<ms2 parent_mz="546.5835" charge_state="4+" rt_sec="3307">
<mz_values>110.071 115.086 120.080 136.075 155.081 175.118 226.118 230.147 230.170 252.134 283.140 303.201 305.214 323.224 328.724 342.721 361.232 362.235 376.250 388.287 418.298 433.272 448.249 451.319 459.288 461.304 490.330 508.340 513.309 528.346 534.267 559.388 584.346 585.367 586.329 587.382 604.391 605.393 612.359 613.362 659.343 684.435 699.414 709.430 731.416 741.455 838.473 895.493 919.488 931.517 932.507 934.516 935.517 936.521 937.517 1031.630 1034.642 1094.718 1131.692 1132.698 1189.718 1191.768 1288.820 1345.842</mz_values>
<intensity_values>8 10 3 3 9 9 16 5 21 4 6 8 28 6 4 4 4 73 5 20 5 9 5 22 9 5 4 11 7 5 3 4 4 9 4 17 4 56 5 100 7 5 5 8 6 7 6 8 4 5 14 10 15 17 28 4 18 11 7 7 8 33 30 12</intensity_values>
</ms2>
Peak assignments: 155.081 is internal-PG, 226.118 is internal-PQ, 252.134 is internal-PPG, 283.140 is internal-GPQ, 303.201 is y3^2, 305.214 is cleaved tag, 362.235 is b1, 451.319 is y1, 459.288 is b2, 490.330 is y2-H2O, 508.340 is y2, 528.346 is a3, 534.267 is internal-PPGPQG, 585.367 is a4, 587.382 is y3-H2O, 605.393 is y3, 613.362 is b4, 684.435 is internal-PPGK[TMTpro], 741.455 is internal-PGK[TMTpro]PG, 838.473 is b6, 895.493 is b7, 1094.718 is y5, 1191.768 is y6, 1288.820 is y7, 1345.842 is y8
Putative peptide: [TMTpro]-GPPGPQGPPGK[TMTpro]PGK[TMTpro]
Probability correct: 0.99
Could also be: n/a
PTMs: a TMTpro tag on the N-terminus, a TMTpro tag on K11 and a TMTpro tag on K14; Bonds covered: 10 of 13; Protein: Collagen, type IX, alpha 3 (Col9a3, A2ACT7); Position in protein: 28-41; Organism: Mus musculus; Residues the ladder does not order: P3-G4, P5-Q6, G10-K11

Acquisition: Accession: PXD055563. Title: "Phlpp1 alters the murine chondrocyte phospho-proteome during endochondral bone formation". Sampled organism(s): Mus musculus. Recorded for this sample: material: chondrocytes; extract: total protein (unenriched); fraction: 03. The peptides result from digestion with trypsin. Instrument | Orbitrap Fusion Lumos.